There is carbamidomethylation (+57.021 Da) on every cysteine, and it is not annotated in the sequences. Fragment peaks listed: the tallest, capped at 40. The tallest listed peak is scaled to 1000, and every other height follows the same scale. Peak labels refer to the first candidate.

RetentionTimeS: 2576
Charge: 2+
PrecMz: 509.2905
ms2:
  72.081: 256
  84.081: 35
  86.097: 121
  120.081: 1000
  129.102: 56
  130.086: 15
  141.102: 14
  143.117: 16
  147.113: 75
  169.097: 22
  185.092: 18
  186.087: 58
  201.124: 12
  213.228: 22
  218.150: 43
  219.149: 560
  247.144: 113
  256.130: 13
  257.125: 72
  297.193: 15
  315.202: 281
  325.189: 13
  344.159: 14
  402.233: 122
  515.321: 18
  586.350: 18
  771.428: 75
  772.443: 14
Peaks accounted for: 147.113 [y1 +K]; 218.150 [y2 +A]; 315.202 [y3 +P]; 402.233 [y4 +S]; 515.321 [y5 +L]; 586.350 [y6 +A]; 771.428 [y8 +AN]; 247.144 [b2 +FV]; 129.102 [y1-H2O]; 130.086 [y1-NH3]; 201.124 [y2-NH3]; 297.193 [y3-H2O]; 219.149 [a2]; 141.102 [internal PA-CO]; 169.097 [internal PA]; 185.092 [internal SP]; 186.087 [internal AN]; 256.130 [internal SPA]; 257.125 [internal ANA]; 72.081 [imm(V)]; 84.081 [imm(K-NH3)]; 86.097 [imm(L/I)]; 120.081 [imm(F)]
Peptide call: FVANALSPAK
Conf.: near certain, 99%
Modifications: none
Calculated monoisotopic mass: 1016.5655 Da
Error: +0.9 ppm
Intensity explained: 97%
Bonds covered: 7 of 9
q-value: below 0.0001
Order not shown by the fragments: F1-V2, A3-N4

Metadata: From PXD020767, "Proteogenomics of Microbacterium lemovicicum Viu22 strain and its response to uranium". The sample originates from Microbacterium sp. LEw-1055. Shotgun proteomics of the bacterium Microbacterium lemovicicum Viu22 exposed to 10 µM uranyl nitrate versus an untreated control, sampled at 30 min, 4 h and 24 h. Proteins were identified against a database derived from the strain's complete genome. Recorded for this sample: strain: Viu22. Protease used: trypsin. Mass spectrometer used: Q Exactive HF.